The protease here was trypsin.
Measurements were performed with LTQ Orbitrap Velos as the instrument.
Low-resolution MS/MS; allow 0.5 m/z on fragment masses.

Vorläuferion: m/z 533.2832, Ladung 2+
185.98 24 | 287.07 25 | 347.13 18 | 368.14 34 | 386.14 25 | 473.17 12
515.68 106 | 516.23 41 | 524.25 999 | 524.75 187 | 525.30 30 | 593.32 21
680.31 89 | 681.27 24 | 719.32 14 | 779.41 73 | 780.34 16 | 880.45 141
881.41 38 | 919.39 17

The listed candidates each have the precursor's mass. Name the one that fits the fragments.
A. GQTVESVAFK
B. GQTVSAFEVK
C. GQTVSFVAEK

Answer: C, GQTVSFVAEK.

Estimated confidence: 99%
Explained peaks:
* 347.13 = y3 +AEK
* 593.32 = y5 +FV
* 680.31 = y6 +S
* 779.41 = y7 +V
* 880.45 = y8 +T
* 185.98 = b2 +GQ
* 287.07 = b3 +T
* 386.14 = b4 +V
* 473.17 = b5 +S
* 719.32 = b7 +FV
* 919.39 = b9 +AE
* 368.14 = b4-18
* 524.25 = parent-18(2+)
* 681.27 = y6 M+1
* 780.34 = y7 M+1
* 881.41 = y8 M+1